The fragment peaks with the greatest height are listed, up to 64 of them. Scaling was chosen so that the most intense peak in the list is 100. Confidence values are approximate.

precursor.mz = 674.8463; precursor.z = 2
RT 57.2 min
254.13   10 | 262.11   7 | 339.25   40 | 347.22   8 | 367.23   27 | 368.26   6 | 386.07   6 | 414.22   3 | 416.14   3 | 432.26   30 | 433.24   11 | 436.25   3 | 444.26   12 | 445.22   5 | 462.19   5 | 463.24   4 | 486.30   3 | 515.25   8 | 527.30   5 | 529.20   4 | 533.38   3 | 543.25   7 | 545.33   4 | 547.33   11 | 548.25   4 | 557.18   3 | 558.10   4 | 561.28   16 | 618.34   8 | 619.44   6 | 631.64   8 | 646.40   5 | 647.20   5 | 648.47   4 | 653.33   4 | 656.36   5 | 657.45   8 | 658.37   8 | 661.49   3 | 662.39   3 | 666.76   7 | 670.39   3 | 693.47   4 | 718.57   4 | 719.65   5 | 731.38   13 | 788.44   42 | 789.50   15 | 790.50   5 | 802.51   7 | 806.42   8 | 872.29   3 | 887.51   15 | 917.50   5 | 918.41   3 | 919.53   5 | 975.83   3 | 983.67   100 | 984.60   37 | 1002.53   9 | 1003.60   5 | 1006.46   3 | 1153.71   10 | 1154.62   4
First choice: FGAADVLGADGLSR
Certainty: 0.99
Modified residues: none; Molecular formula: C58H93N17O20; Monoisotopic mass: 1347.6783 Da; Precursor mass error: -0.2 ppm; Bonds covered: 7 of 13; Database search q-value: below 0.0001; Protein's organism: Cutibacterium granulosum
What each peak is:
y2: 262.11
y4: 432.26
y5: 547.33
y6: 618.34
y8: 788.44
y9: 887.51
y10: 1002.53
b4: 347.22
b5: 462.19
b6: 561.28
b8: 731.38
b9: 802.51
b10: 917.50
y4-H2O: 414.22
b6-H2O: 543.25
b7-H2O: 656.36
a6: 533.38
a7: 646.40
b5-H2O or y9 2+: 444.26
y4 isotope: 433.24
y5 isotope: 548.25
y8 isotope: 789.50
b10 isotope: 918.41
y10 isotope: 1003.60

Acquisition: Sample source (organism): Cutibacterium granulosum DSM 20700. The digesting enzyme was trypsin. Acquired on Orbitrap Fusion Lumos with CID. Fragment masses are of low resolution, good to about 0.5 m/z.